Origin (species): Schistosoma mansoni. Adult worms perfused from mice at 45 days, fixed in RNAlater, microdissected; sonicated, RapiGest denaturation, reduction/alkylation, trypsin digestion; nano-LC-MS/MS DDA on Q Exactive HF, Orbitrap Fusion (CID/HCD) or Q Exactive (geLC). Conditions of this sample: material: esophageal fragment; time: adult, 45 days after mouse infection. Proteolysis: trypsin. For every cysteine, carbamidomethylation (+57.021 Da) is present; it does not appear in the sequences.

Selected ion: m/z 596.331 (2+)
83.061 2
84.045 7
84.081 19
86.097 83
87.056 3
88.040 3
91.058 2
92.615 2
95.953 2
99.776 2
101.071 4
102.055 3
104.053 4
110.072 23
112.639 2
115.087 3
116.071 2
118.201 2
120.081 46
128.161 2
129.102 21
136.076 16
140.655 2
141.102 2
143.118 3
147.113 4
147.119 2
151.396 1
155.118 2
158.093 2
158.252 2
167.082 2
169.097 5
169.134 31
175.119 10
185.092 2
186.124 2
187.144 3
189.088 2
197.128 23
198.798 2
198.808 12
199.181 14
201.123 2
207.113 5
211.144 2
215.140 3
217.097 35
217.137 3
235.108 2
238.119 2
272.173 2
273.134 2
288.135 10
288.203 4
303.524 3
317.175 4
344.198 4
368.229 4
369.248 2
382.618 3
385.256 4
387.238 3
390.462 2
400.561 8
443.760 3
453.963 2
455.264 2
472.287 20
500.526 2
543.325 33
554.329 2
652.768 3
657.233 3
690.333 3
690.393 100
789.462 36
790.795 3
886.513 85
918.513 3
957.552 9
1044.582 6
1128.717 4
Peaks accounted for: y1+ +R (175.119); y2+ +L (288.203); y3+ +P (385.256); y4+ +S (472.287); y5+ +A (543.325); y6+ +F (690.393); y7+ +V (789.462); y8+ +P (886.513); y8++ (443.760); y9+ +A (957.552); y10+ +S (1044.582); b2+ +FS (235.108); y1-NH3+ (158.093); y3-NH3+ (368.229); y4-NH3+ (455.264); b2-H2O+ (217.097); b3-H2O+ (288.135); a2+ (207.113); AP-CO internal (141.102); SP-H2O internal (167.082); AP internal (169.097); PV-CO internal (169.134); SP internal (185.092); PV internal (197.128); PL internal (211.144); PVF internal (344.198); L/I immonium (86.097); F immonium (120.081)
Suggested sequence: FSAPVFASPLR, almost certain
Theoretical neutral mass: 1190.6448 Da
Matched intensity: 71%
Cleavages seen: 10 of 10
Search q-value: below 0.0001
Source protein: Serine/threonine kinase (A0A3Q0KQ72)
Position in protein: 2578-2588
Taxon: Schistosoma mansoni
Stretches of unproven order: none